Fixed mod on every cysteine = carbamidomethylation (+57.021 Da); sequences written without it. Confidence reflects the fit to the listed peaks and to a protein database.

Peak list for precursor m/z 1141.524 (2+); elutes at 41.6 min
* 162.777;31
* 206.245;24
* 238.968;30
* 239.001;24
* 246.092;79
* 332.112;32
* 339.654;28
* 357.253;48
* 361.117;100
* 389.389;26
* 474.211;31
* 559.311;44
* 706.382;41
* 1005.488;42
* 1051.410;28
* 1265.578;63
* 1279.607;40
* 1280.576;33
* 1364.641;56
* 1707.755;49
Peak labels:
y(3)+ +PLK: 357.25
y(5)+ +SD: 559.31
y(6)+ +F: 706.38
y(9)+ +NNA: 1005.49
y(11)+ +EM: 1265.58
y(12)+ +V: 1364.64
b(2)+ +NM: 246.09
b(3)+ +D: 361.12
b(4)+ +I: 474.21
TDD internal: 332.11
Proposed peptide: NMDITDDIVEMNNAFSDPLK
Confidence: 90%
Calculated monoisotopic mass: 2281.0242 Da; Matched intensity: 63%; Backbone bonds with an ion: 9 of 19; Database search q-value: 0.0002; Specificity: one end was not made by the enzyme; Stretches of unproven order: N1-M2, T5-I8, E10-M11, N12-A14, S16-D17, P18-K20

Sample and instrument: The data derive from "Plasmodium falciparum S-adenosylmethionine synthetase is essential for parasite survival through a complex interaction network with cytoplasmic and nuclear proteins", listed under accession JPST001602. Conditions of this sample: organism: Plasmodium falciparum; strain: NF54; extract: streptavidin pull-down of biotinylated proteins; method: nanoLC-MS/MS Orbitrap Exploris 480 DDA positive mode. Enzyme: trypsin. MS2 fragmentation method: HCD.